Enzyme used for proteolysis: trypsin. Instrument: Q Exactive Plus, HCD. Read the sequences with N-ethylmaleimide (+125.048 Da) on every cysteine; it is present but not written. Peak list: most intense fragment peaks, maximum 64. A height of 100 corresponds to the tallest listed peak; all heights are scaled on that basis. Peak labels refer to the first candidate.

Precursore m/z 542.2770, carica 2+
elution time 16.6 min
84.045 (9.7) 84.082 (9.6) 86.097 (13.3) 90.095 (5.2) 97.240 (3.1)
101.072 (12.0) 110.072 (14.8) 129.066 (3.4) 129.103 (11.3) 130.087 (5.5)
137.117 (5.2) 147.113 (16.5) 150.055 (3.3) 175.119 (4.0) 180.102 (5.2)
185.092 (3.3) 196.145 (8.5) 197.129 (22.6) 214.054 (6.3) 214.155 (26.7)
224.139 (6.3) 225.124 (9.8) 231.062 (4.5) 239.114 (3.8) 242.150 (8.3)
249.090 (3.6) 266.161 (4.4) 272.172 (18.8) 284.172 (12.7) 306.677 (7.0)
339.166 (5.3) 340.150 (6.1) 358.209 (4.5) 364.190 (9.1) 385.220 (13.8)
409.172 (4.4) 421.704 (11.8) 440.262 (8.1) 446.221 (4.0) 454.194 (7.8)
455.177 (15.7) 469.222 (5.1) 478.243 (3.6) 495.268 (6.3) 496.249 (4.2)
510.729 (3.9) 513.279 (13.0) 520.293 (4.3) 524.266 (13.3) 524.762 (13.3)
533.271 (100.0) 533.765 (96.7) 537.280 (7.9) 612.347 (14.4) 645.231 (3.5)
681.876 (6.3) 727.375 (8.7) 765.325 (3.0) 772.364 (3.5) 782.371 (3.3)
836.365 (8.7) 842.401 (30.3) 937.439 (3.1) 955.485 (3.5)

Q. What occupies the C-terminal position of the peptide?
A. K, lysine.

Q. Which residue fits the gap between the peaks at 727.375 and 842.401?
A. The peaks are 115.026 apart, matching aspartate (D) with residue mass 115.027.

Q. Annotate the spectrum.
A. {"147.113": "y1 +K", "284.172": "y2 +H", "385.220": "y3 +T", "513.279": "y4 +Q", "612.347": "y5 +V", "306.677": "y5^2+", "727.375": "y6 +D", "364.190": "y6^2+", "842.401": "y7 +D", "421.704": "y7^2+", "955.485": "y8 +L", "478.243": "y8^2+", "242.150": "b2 +QL", "937.439": "b8", "469.222": "b8^2+", "129.103": "y1-18", "130.087": "y1-17", "266.161": "y2-18", "495.268": "y4-18", "496.249": "y4-17", "224.139": "b2-18", "225.124": "b2-17", "339.166": "b3-18", "340.150": "b3-17", "454.194": "b4-18", "455.177": "b4-17", "782.371": "b7-18", "101.072": "a1", "214.155": "a2", "533.271": "prec-18^2+", "533.765": "prec-17^2+", "231.062": "internal DD", "239.114": "internal TH", "84.045": "imm(Q-17)", "84.082": "imm(K-17)", "86.097": "imm(L/I)", "110.072": "imm(H)"}

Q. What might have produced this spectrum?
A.
- QLDDVQTHK, 99%

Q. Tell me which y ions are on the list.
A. y1, y2, y3, y4, y5, y6, y7 and y8.

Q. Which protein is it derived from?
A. Eukaryotic translation initiation factor 5 (eIF5, Q9VXK6), residues 276 to 284.

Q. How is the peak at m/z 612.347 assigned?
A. Ion: y5. m/z: 612.347. Corresponds to the last 5 residues (VQTHK), charge 1+.

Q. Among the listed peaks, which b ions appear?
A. b2 and b8.